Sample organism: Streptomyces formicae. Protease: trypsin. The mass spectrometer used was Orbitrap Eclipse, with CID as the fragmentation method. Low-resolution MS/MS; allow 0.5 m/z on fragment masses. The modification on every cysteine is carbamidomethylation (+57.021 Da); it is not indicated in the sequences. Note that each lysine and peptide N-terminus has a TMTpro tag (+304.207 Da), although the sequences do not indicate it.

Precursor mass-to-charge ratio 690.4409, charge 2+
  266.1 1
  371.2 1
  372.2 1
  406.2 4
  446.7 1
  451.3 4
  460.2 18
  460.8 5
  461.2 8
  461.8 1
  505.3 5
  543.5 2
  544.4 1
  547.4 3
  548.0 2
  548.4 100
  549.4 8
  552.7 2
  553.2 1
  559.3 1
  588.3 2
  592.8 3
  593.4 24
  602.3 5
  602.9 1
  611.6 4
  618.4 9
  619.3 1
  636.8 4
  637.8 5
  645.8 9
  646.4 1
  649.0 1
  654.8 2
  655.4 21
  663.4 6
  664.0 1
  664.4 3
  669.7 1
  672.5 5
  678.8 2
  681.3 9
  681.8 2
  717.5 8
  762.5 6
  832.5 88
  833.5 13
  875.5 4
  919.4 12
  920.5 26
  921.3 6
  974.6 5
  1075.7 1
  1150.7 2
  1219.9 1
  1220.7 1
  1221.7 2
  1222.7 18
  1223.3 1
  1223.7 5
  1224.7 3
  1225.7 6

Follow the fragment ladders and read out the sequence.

In neutral form, the 2+ precursor at m/z 690.4409 has a mass of 1378.867 Da.

y ladder (C-terminus first), start = water + proton (19.018):
y1 451.3: +432.3 = K(+304.21)
y2 548.4: +97.1 = P
y3 663.4: +115.0 = D
y4 762.5: +99.1 = V
y5 875.5: +113.0 = L/I
y6 974.6: +99.1 = V
From the final y ion to the whole peptide (MH+): 405.3 = T with the terminal +304.21

b-ion ladder, read starting at the N-terminus, from a single proton (1.007):
b1 406.2: +405.2 = T with the terminal +304.21
b2 505.3: +99.1 = V
b3 618.4: +113.1 = L/I
b4 717.5: +99.1 = V
b5 832.5: +115.0 = D
Taking water and the last b ion from MH+ leaves 529.4 = a gap that could be K(+304.21) + P

The matching peptide is TVIVDPK; 1378.868 Da is its calculated mass. Telling L from I takes more than these masses.

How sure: confident
Fragment matches:
b(1) 406.2
y(1) 451.3
b(2) 505.3
y(2) 548.4
y(2) isotope 549.4
b(3) 618.4
b(3) isotope 619.3
y(3) 663.4
precursor-18^2 681.3
b(4) 717.5
y(4) 762.5
b(5) 832.5
b(5) isotope 833.5
y(5) 875.5
y(6) 974.6